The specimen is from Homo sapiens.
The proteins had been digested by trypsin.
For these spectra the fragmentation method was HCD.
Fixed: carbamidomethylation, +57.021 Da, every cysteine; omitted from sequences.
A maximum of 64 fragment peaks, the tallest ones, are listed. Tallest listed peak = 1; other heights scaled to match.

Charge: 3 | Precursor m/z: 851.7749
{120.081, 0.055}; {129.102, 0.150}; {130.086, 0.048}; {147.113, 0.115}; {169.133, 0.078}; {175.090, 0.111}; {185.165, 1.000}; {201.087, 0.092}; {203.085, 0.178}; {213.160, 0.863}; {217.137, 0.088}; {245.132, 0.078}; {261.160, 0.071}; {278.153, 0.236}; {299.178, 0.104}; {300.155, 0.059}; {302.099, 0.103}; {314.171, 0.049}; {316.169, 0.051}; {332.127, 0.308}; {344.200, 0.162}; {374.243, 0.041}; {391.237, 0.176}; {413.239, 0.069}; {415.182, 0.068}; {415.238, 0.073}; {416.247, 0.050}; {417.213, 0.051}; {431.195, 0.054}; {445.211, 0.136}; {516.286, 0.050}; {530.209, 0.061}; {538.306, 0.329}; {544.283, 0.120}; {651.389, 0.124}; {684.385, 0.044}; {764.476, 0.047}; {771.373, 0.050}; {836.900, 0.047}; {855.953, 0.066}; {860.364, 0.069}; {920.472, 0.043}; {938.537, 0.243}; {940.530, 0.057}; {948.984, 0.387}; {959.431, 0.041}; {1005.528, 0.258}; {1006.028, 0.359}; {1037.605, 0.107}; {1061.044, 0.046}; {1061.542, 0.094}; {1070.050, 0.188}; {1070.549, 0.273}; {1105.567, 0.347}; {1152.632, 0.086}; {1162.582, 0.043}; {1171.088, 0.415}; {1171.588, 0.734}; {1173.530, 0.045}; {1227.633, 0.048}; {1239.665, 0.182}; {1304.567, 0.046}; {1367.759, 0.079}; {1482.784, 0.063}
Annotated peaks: 120.08 is immonium F, 129.10 is y1-H2O, 130.09 is y1-NH3, 147.11 is y1, 175.09 is internal MA-CO, 185.17 is a2, 201.09 is internal AE, 203.09 is internal MA, 213.16 is b2, 217.14 is internal LM-CO, 245.13 is internal LM, 261.16 is internal IF, 278.15 is y2, 300.16 is internal EIG, 302.10 is internal GED, 314.17 is internal AEI, 316.17 is internal LMA, 332.13 is internal MAE, 344.20 is b3, 374.24 is internal LIF, 391.24 is y3, 415.18 is internal IGED, 415.24 is b4, 445.21 is internal LMAE, 516.29 is a5, 538.31 is y4, 544.28 is b5, 651.39 is y5, 684.39 is y12++, 764.48 is y6, 855.95 is y15++, 920.47 is y16++, 938.54 is y8, 948.98 is y17++, 1005.53 is y18++, 1006.03 is y18++ iso1, 1037.61 is y9, 1061.04 is y19-H2O++, 1061.54 is y19-NH3++, 1070.05 is y19++, 1070.55 is y19++ iso1, 1105.57 is y20++, 1152.63 is y10, 1162.58 is y21-NH3++, 1171.09 is y21++, 1171.59 is y21++ iso1, 1227.63 is y22++, 1239.67 is y11, 1367.76 is y12, 1482.78 is y13
Top hit: VLMAEIGEDLDKSDVSSLIFLMK - 99%
Modifications: none
Cleavages seen: 20 of 22
Organism: Homo sapiens
Precursor neutral mass: 2552.303 Da